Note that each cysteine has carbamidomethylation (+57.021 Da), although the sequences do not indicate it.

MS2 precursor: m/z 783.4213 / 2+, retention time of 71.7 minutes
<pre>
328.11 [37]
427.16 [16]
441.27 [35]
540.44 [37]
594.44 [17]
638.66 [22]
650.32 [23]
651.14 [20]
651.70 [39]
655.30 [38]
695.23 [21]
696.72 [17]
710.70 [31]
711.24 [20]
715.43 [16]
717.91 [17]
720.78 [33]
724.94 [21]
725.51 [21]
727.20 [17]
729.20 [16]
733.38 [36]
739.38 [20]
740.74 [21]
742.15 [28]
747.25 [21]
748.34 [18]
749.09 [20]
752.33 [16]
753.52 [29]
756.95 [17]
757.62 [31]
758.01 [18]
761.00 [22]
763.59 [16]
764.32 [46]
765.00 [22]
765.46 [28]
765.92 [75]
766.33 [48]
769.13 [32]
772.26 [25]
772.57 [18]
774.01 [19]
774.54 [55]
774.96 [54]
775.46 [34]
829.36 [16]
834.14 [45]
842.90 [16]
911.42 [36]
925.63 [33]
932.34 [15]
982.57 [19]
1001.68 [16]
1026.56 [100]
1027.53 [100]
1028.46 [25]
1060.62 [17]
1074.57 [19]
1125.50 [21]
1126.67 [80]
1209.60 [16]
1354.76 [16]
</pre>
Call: LVDIVDFNGSFLAR
ID confidence: firm, 99%
PTMs: none; Molecular formula: C72H112N18O21; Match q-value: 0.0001; Order not shown by the fragments: L1-D3, G9-S10, F11-R14
Annotated peaks: 650.32 -> y6+, 764.32 -> y7+, 911.42 -> y8+, 1026.56 -> y9+, 1125.50 -> y10+, 328.11 -> b3+, 441.27 -> b4+, 540.44 -> b5+, 655.30 -> b6+, 1060.62 -> b10+, 774.54 -> p-H2O++

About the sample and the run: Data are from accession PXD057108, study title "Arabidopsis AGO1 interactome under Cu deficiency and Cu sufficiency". Biological source: Arabidopsis thaliana. The study searches for proteins interacting with ARGONAUTE 1 (AGO1) in Arabidopsis seedlings grown under copper deficiency or copper sufficiency. Twin-Strep-tagged AGO1 complexes from independent transgenic lines were affinity purified and identified by tandem MS, with a TST-GFP line as a control for nonspecific binding. Conditions of this sample: strain: Col-0; material: seedlings; time: 12 days growth; extract: Strep-Tactin affinity purification of TST-AGO1 complexes. The protease here was trypsin. Fragmentation was carried out by CID, with Orbitrap Fusion as the instrument. Expect fragment mass errors of up to 0.5 m/z.